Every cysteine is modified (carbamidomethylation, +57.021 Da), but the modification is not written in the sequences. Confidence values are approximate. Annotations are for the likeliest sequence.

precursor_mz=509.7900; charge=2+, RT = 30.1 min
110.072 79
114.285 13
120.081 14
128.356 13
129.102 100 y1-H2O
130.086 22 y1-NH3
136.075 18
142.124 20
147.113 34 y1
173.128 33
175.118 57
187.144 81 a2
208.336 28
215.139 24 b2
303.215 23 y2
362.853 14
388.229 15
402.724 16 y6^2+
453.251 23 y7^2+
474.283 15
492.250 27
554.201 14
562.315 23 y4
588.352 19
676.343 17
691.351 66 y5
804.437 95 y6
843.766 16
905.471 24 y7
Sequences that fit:
1. LTLEMQRK [firm, 99%]
Modified residues: none
Chemical formula: C43H79N13O13S
Calculated mass: 1017.5641 Da
Mass error: +1.3 ppm
Bond coverage: 6 of 7
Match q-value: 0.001
Protein match: Proline dehydrogenase 1, mitochondrial (PRODH, O43272)
Position in protein: 393-400
Order not shown by the fragments: M5-Q6

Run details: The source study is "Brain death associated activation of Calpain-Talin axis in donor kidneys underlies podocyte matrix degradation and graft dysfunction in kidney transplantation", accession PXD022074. Origin (species): Homo sapiens. Sample conditions: run type: fraction series; material: kidney cortex biopsy, pooled; fraction: gel slice 11. Proteins were cut into peptides with trypsin. For these measurements the instrument was Q Exactive HF.